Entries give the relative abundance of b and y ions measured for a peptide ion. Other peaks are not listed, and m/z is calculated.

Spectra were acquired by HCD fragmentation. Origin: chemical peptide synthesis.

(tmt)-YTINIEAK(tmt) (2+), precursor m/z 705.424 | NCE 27
376.28 → 579 y1
393.23 → 979 b1
447.31 → 999 y2
494.28 → 619 b2
576.36 → 669 y3
607.37 → 629 b3
689.44 → 410 y4
721.41 → 480 b4
803.48 → 719 y5
834.49 → 390 b5
916.57 → 310 y6
963.53 → 400 b6
1017.61 → 579 y7
1034.57 → 160 b7

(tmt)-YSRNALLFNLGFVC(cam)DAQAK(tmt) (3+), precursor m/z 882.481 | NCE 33
376.28 → 666 y1
447.31 → 666 y2
467.77 → 83 b6^2+
524.31 → 250 b7^2+
575.37 → 416 y3
597.85 → 250 b8^2+
646.41 → 666 y4
654.87 → 916 b9^2+
711.41 → 333 b10^2+
739.92 → 999 b11^2+
761.44 → 416 y5
813.45 → 500 b12^2+
862.99 → 166 b13^2+
921.47 → 916 y6
934.53 → 83 b6
943.00 → 83 b14^2+
1000.52 → 250 b15^2+
1020.53 → 333 y7
1036.04 → 83 b16^2+
1047.61 → 166 b7
1167.60 → 166 y8
1224.62 → 416 y9
1308.73 → 166 b9
1478.83 → 166 b11

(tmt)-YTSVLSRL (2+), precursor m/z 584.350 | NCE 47
132.10 → 50 y1
288.20 → 80 y2
375.24 → 160 y3
393.23 → 300 b1
488.32 → 40 y4
494.28 → 280 b2
518.80 → 110 b7^2+
581.31 → 999 b3
587.39 → 40 y5
674.42 → 50 y6
680.38 → 559 b4
775.47 → 100 y7
793.47 → 140 b5
880.50 → 100 b6

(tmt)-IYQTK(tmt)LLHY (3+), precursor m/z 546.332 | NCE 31
182.08 → 20 y1
319.14 → 240 y2
343.25 → 30 b1
432.22 → 30 y3
506.32 → 30 b2
545.31 → 10 y4
546.84 → 440 b5^2+
603.39 → 719 b6^2+
634.38 → 20 b3
647.87 → 10 y8^2+
659.93 → 999 b7^2+
728.46 → 40 b8^2+

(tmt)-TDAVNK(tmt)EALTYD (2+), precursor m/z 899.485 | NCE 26
297.11 → 20 y2
331.22 → 50 b1
446.24 → 300 b2
517.28 → 60 b3
544.33 → 90 b6^2+
608.85 → 280 b7^2+
616.35 → 80 b4
644.37 → 360 b8^2+
700.91 → 929 b9^2+
730.39 → 60 b5
751.43 → 999 b10^2+
832.97 → 909 b11^2+
1068.58 → 50 y7
1087.65 → 20 b6
1182.62 → 120 y8
1216.69 → 50 b7
1281.69 → 50 y9
1287.73 → 30 b8
1352.73 → 320 y10
1400.81 → 30 b9
1467.75 → 70 y11